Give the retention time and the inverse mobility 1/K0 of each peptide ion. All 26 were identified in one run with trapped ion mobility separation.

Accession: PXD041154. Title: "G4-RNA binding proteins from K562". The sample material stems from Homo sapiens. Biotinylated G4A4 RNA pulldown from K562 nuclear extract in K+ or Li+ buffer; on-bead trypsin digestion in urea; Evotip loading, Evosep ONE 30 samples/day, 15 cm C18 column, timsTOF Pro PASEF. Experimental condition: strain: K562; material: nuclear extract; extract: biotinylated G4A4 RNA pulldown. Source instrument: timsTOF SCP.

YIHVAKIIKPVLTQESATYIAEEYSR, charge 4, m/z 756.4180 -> 1/K0 1.044, RT 29.8 min
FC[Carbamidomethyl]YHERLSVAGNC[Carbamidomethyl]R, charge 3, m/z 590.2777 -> 1/K0 0.844, RT 15.9 min
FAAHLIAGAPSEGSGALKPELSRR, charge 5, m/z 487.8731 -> 1/K0 0.855, RT 20.6 min
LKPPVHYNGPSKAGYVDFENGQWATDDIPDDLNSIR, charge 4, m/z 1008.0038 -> 1/K0 0.943, RT 31.8 min
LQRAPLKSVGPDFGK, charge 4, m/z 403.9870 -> 1/K0 0.767, RT 16.6 min
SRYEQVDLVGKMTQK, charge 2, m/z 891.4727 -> 1/K0 1.087, RT 19.3 min
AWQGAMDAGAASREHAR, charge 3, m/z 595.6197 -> 1/K0 0.869, RT 14.4 min
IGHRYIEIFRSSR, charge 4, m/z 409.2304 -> 1/K0 0.745, RT 17.7 min
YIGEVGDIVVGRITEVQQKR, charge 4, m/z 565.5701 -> 1/K0 0.849, RT 30.3 min
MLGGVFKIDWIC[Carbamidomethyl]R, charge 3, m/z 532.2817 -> 1/K0 0.743, RT 37.2 min
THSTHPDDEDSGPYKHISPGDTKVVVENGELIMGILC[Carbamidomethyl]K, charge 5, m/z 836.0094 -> 1/K0 1.042, RT 33.9 min
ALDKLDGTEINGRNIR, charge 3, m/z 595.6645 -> 1/K0 0.902, RT 17.6 min
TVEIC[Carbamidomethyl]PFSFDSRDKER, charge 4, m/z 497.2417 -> 1/K0 0.775, RT 24.6 min
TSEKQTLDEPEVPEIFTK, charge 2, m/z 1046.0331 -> 1/K0 1.183, RT 28.0 min
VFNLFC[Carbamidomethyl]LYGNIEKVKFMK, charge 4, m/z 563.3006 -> 1/K0 0.838, RT 42.0 min
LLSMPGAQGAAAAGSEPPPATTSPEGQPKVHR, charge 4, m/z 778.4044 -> 1/K0 0.964, RT 19.7 min
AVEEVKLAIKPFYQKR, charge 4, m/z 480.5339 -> 1/K0 0.778, RT 21.7 min
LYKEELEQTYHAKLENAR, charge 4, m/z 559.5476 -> 1/K0 0.848, RT 18.6 min
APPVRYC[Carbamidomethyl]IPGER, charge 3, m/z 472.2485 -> 1/K0 0.712, RT 18.6 min
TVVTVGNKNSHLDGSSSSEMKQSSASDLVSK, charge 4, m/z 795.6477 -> 1/K0 0.985, RT 16.0 min
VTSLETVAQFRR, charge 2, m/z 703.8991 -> 1/K0 1.019, RT 22.1 min
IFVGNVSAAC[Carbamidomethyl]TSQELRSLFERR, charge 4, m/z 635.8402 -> 1/K0 0.893, RT 35.9 min
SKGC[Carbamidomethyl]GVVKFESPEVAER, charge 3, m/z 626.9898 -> 1/K0 0.892, RT 16.7 min
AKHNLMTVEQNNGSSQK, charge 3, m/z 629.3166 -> 1/K0 0.839, RT 9.9 min
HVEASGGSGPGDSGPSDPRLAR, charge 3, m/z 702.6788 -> 1/K0 0.918, RT 11.8 min
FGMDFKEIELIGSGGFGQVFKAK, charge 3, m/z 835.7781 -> 1/K0 1.106, RT 42.2 min